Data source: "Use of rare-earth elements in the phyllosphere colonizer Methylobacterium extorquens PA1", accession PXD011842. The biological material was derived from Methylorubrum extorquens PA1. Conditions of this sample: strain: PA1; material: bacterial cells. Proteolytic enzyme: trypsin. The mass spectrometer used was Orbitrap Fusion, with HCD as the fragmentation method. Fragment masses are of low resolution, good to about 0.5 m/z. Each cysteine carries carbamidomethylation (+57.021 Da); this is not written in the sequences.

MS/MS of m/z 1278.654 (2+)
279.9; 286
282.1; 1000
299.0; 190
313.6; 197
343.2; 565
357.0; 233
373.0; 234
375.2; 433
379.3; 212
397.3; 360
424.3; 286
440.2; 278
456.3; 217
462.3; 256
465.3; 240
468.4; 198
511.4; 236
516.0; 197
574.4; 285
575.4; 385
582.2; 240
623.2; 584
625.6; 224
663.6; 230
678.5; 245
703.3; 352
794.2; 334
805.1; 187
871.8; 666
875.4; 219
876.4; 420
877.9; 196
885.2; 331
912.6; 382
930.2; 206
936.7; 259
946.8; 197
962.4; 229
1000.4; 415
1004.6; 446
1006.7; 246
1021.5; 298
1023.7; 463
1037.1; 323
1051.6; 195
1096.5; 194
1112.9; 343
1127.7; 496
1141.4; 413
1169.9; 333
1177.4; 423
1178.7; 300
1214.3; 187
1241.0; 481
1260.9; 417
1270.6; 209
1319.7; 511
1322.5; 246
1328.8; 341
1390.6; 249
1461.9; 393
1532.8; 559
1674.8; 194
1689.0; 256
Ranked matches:
1) VTVAADPTLGVAAAWEGAETAAETVR - probable, 90%
Chemical formula: C111H178N30O39
Theoretical neutral mass: 2555.2867 Da
Explained intensity: 22%
Bonds covered: 10 of 25
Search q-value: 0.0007
Order not shown by the fragments: V1-T2, V3-L9, G10-V11, W15-E16, G17-A18, E19-A21, A22-E23, T24-R26
Peaks accounted for:
m/z 375.2: y3
m/z 424.3: b5-H2O
m/z 575.4: y5
m/z 876.4: y8
m/z 1004.6: y10
m/z 1006.7: b11-H2O
m/z 1178.7: y24(2+)
m/z 1319.7: y12
m/z 1390.6: y13
m/z 1461.9: y14
m/z 1532.8: y15
m/z 1689.0: y17